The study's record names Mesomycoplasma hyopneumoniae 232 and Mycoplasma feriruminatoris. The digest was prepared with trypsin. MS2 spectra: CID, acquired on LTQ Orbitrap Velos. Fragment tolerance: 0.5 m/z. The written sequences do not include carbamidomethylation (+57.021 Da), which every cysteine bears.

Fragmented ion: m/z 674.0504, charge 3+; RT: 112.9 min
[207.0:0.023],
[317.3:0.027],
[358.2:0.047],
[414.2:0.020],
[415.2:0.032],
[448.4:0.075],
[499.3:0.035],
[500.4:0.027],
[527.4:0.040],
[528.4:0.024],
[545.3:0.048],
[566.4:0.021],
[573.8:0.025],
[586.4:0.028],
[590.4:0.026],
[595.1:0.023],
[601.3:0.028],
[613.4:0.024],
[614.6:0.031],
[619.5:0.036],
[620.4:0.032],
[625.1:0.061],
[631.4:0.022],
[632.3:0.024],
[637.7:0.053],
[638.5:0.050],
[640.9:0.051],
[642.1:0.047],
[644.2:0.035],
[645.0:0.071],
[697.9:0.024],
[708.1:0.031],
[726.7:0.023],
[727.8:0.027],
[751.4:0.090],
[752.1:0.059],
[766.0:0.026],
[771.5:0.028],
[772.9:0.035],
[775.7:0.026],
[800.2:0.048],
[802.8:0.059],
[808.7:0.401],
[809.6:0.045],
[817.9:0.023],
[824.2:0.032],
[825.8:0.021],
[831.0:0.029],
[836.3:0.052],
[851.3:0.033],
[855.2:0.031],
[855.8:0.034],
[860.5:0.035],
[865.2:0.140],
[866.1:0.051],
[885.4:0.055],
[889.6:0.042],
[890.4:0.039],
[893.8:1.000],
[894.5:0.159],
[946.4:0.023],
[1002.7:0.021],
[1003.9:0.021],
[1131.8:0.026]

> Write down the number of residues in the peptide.
A total of 19 residues.

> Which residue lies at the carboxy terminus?
K (lysine).

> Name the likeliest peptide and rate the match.
AYGLNSALVEISLVLDSKK
Assignment confidence: secure

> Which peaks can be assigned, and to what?
y5 at 590.4, y14^2+ at 751.4, y15^2+ at 808.7, y16^2+ at 865.2, y17^2+ at 893.8, y9 at 1002.7

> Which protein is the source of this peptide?
DUF1410 domain-containing protein (mhp446, Q600K9, Mesomycoplasma hyopneumoniae), residues 267 to 285.

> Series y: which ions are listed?
y5, y9, y14, y15, y16 and y17.

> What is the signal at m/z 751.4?
The peak at m/z 751.4 belongs to y14^2+, i.e. the last 14 residues (SALVEISLVLDSKK), charge 2+.

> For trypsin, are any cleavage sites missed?
Number missed: 1, directly after K18.